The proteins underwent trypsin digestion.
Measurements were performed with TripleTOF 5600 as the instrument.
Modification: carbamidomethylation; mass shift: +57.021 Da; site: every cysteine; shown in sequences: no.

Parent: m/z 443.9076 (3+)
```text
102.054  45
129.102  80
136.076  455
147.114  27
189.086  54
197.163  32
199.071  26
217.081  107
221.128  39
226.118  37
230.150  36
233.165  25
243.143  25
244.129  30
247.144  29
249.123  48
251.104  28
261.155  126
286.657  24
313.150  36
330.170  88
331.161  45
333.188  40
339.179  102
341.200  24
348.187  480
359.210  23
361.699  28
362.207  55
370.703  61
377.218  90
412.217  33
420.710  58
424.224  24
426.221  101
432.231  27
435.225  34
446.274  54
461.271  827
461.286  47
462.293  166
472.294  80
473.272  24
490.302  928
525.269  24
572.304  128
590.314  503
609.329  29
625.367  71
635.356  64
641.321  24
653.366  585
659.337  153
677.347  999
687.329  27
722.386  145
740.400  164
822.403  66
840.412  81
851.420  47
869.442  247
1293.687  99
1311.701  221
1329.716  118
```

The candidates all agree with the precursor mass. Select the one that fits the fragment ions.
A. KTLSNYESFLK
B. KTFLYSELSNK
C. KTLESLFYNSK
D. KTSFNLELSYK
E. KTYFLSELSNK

B, that is, KTFLYSELSNK.

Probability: 0.99
Matched peaks: 147.114 [y1 +K], 261.155 [y2 +N], 348.187 [y3 +S], 461.271 [y4 +L], 590.314 [y5 +E], 677.347 [y6 +S], 339.179 [y6++], 840.412 [y7 +Y], 420.710 [y7++], 230.150 [b2 +KT], 377.218 [b3 +F], 490.302 [b4 +L], 653.366 [b5 +Y], 740.400 [b6 +S], 370.703 [b6++], 869.442 [b7 +E], 435.225 [b7++], 129.102 [y1-H2O], 244.129 [y2-NH3], 331.161 [y3-NH3], 572.304 [y5-H2O], 286.657 [y5-H2O++], 659.337 [y6-H2O], 330.170 [y6-H2O++], 822.403 [y7-H2O], 359.210 [b3-H2O], 472.294 [b4-H2O], 473.272 [b4-NH3], 635.356 [b5-H2O], 722.386 [b6-H2O], 361.699 [b6-H2O++], 851.420 [b7-H2O], 426.221 [b7-H2O++], 1329.716 [prec], 189.086 [int(SE-CO)], 199.071 [int(SE-H2O)], 217.081 [int(SE)], 221.128 [int(TF-CO)], 249.123 [int(TF)], 251.104 [int(YS)], 362.207 [int(TFL)], 424.224 [int(FLY)], 525.269 [int(TFLY)], 102.054 [Imm-E], 136.076 [Imm-Y]